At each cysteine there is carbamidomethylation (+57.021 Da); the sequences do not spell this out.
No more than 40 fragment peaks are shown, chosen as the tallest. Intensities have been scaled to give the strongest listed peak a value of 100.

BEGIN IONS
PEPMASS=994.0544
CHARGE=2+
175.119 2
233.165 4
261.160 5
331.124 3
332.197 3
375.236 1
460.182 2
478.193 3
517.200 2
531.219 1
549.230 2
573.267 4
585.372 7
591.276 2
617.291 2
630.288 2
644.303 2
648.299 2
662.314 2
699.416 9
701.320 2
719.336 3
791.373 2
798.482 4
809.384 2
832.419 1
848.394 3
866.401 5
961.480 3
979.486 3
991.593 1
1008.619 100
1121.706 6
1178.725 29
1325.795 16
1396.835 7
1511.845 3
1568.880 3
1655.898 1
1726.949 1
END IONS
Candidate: LFASGDAFGIPLVNPLTVR
Posterior probability: 0.99
Modifications: none | Calculated mass: 1986.0938 Da | Precursor mass error: +0.2 ppm | Matched intensity: 92% | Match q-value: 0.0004 | From protein: Group XV phospholipase A2 (NEMVEDRAFT_v1g192479, A7SQQ2) | Position in protein: 234-252 | Taxon: Nematostella vectensis | Observed mass: 1986.094 Da | Order not shown by the fragments: L1-F2, P11-L12, P15-L16, T17-V18
Peak identities:
175.119 → y1
233.165 → a2
261.160 → b2
331.124 → int. ASGD
332.197 → b3
375.236 → y3
573.267 → b6-H2O
585.372 → y5
591.276 → b6
644.303 → b7-H2O
662.314 → b7
699.416 → y6
791.373 → b8-H2O
798.482 → y7
809.384 → b8
848.394 → b9-H2O
866.401 → b9
961.480 → b10-H2O
979.486 → b10
991.593 → y9-NH3
1008.619 → y9
1121.706 → y10
1178.725 → y11
1325.795 → y12
1396.835 → y13
1511.845 → y14
1568.880 → y15
1655.898 → y16
1726.949 → y17

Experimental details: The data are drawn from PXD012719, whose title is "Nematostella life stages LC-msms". Sample from Nematostella vectensis. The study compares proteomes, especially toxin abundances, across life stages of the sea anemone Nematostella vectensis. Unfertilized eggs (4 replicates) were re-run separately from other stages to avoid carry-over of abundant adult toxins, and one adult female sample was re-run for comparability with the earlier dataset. Digested with trypsin. MS/MS acquired on Q Exactive. The software merged each recognised isotope cluster into one peak at charge 1.